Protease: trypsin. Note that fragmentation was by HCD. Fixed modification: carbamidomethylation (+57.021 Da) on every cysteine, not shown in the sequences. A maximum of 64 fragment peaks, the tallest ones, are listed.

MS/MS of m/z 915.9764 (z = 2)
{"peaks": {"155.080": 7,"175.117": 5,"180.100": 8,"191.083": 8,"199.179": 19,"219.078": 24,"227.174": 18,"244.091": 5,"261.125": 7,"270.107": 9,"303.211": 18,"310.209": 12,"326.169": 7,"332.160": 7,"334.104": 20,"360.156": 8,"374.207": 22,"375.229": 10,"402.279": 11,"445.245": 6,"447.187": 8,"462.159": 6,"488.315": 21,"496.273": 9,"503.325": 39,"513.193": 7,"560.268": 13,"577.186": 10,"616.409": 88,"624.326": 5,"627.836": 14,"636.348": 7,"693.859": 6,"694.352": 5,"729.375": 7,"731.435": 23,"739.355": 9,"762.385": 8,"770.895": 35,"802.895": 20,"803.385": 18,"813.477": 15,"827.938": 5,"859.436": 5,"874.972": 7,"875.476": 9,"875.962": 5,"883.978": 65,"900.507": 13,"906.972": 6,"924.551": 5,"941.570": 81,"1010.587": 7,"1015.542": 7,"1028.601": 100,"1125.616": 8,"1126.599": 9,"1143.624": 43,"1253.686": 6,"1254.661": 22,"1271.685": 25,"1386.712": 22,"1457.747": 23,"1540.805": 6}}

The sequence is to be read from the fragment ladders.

Precursor m/z = 915.9764, charge = 2+, neutral mass = 1829.938 Da.

y fragments, read from the C-terminus, starting with one water and one proton (19.018):
y2 303.211: +284.193 = tentatively K + R, order unknown
y3 402.279: +99.068 = V
y4 503.325: +101.046 = T
y5 616.409: +113.084 = L/I
y6 731.435: +115.026 = D
y8 941.570: +210.135 = tentatively L/I + P, order unknown
y9 1028.601: +87.031 = S
y10 1143.624: +115.023 = D
y11 1271.685: +128.061 = Q
y12 1386.712: +115.027 = D
y13 1457.747: +71.035 = A
From the final y ion to the whole peptide (MH+): 373.20 = a gap (residues unknown)

b-ion series, N-terminus onward, starting at 1.007 (a proton):
b2 227.174: +226.167 = perhaps L/I + L/I
b3 374.207: +147.033 = M(+15.99)
b4 445.245: +71.038 = A
b5 560.268: +115.023 = D

Result: {226.167}M[Oxidation]ADQDS{210.135}DLTV{284.193}, incomplete where a mass is shown. Mass does not tell L from I, so L stands for either.

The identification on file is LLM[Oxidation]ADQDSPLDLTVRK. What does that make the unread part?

226.167 = LL (calculated 226.168)
210.135 = PL (calculated 210.137)
284.193 = RK (calculated 284.196)
Peptide mass: 1829.956 Da (calculated).

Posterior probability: 0.99
Ions assigned:
191.08 → int M[Oxidation]A-CO
199.18 → a2
219.08 → int M[Oxidation]A
227.17 → b2
244.09 → int DQ
261.13 → int LM[Oxidation]
303.21 → y2
310.21 → b3-CH4SO
326.17 → int PLD
332.16 → int LM[Oxidation]A
334.10 → int M[Oxidation]AD
374.21 → b3
402.28 → y3
445.25 → b4
447.19 → int LM[Oxidation]AD
462.16 → int M[Oxidation]ADQ
496.27 → b5-CH4SO
503.33 → y4
560.27 → b5
616.41 → y5
624.33 → b6-CH4SO
627.84 → y11-NH3++
636.35 → y11++
693.86 → y12++
729.38 → y13++
731.44 → y6
739.36 → b7-CH4SO
770.90 → y14-CH4SO++
802.90 → y14++
859.44 → y15++
883.98 → parent-CH4SO++
906.97 → parent-H2O++
924.55 → y8-NH3
941.57 → y8
1010.59 → y9-H2O
1028.60 → y9
1125.62 → y10-H2O
1126.60 → y10-NH3
1143.62 → y10
1254.66 → y11-NH3
1271.69 → y11
1386.71 → y12
1457.75 → y13